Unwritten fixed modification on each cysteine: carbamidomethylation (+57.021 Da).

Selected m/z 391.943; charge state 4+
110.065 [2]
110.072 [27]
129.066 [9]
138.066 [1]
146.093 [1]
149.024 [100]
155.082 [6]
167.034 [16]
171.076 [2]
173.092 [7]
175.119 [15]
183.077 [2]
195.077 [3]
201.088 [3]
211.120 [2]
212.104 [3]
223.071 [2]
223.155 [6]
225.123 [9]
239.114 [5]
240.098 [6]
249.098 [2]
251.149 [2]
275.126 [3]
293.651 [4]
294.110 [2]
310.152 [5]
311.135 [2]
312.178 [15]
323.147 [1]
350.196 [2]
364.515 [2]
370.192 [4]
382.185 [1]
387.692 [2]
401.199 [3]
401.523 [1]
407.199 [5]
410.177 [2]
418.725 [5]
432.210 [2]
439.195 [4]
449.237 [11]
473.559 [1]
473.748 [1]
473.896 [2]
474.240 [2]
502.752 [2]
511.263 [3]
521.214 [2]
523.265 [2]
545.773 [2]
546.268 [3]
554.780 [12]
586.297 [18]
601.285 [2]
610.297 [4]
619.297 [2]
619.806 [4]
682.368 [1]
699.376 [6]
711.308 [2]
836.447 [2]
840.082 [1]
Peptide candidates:
1. QQAESGQHIHHHR (confidence 99%)
Intensity explained: 52%; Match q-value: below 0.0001; Precursor neutral mass: 1563.743 Da; Order taken from the database: Q1-A3, G6-Q7
Peak identities: immonium H (110.072) | y4 (586.297) | y1 (175.119) | y2 (312.178) | y9++ (554.780) | y3 (449.237) | y3++ (225.123) | internal AE-CO (173.092) | b2-NH3 (240.098) | y5 (699.376) | internal HI-CO (223.155) | y6++ (418.725) | b3-H2O (310.152) | b2-H2O (239.114) | b4-H2O (439.195) | y4++ (293.651) | y10-H2O++ (610.297) | y9+++ (370.192) | y9-NH3++ (546.268) | y8++ (511.263) | internal AE (201.088) | internal HH (275.126) | internal SGQH (410.177) | y7-NH3++ (474.240) | internal HI (251.149) | precursor-NH3++++ (387.692) | b7-H2O (711.308) | internal AE-H2O (183.077) | y9-H2O++ (545.773) | y5++ (350.196) | b3-NH3 (311.135) | y10++ (619.297) | y6 (836.447) | y8-NH3++ (502.752) | y3-NH3 (432.210) | internal GQH (323.147)

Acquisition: Enzymatic digestion was performed using trypsin. Peptide fragmentation: HCD.